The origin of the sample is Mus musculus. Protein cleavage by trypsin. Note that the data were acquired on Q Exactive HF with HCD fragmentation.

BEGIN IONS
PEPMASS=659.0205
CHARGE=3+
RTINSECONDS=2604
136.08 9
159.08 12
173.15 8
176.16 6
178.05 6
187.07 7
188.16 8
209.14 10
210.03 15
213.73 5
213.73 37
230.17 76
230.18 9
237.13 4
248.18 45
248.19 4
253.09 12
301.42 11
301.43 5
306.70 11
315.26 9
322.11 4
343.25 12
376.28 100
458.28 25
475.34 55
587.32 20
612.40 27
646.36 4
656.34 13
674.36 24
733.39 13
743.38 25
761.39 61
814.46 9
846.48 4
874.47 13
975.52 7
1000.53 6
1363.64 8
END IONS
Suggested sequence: [+229.1629]-IDESSLTGESDHVK[+229.1629] (confident, 99%)
PTMs: a TMT 6/10/11-plex tag on the N-terminus and a TMT 6/10/11-plex tag on K14
Mass error: +4.3 ppm
Share of listed intensity explained: 77%
Cleavages seen: 11 of 13
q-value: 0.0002
Observed mass: 1974.040 Da
Assigned peaks:
159.08 TG internal
187.07 GE internal
209.14 HV-CO internal
230.17 whole tag
237.13 HV internal
253.09 DH internal
306.70 y3²⁺
315.26 a1
343.25 b1
376.28 y1
458.28 b2
475.34 y2
587.32 b3
612.40 y3
646.36 a4
656.34 b4-H2O
674.36 b4
733.39 a5
743.38 b5-H2O
761.39 b5
814.46 y5
846.48 a6
874.47 b6
975.52 b7
1000.53 y7
1363.64 b11